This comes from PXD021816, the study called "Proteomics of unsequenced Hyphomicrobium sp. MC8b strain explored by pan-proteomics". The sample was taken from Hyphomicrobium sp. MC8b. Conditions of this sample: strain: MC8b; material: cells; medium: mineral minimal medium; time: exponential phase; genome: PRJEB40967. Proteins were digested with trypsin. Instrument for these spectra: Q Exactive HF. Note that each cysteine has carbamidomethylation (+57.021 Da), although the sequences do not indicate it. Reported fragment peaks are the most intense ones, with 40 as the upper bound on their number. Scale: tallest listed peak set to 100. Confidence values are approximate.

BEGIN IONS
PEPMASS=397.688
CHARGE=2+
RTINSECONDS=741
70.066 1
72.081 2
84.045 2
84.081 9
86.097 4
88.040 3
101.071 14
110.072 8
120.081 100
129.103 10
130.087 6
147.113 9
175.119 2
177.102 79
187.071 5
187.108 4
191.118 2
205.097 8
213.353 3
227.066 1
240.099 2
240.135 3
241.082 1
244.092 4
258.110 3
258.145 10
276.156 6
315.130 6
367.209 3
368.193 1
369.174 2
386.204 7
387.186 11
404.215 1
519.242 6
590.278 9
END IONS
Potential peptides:
1. GFADQEK	very high, 99%
Modified residues: none; Intensity explained: 90%; Stretches of unproven order: none
Fragment ions: 84.05 (imm(E-H2O)), 84.08 (imm(K-NH3)), 88.04 (imm(D)), 101.07 (imm(Q)), 120.08 (imm(F)), 129.10 (y1-H2O+), 130.09 (y1-NH3+), 147.11 (y1+), 177.10 (a2+), 187.07 (int. AD), 205.10 (b2+), 240.10 (int. QE-H2O), 244.09 (int. DQ), 258.11 (int. QE), 258.15 (y2-H2O+), 276.16 (y2+), 315.13 (int. ADQ), 369.17 (y6++), 386.20 (y3-H2O+), 387.19 (y3-NH3+), 404.22 (y3+), 519.24 (y4+), 590.28 (y5+)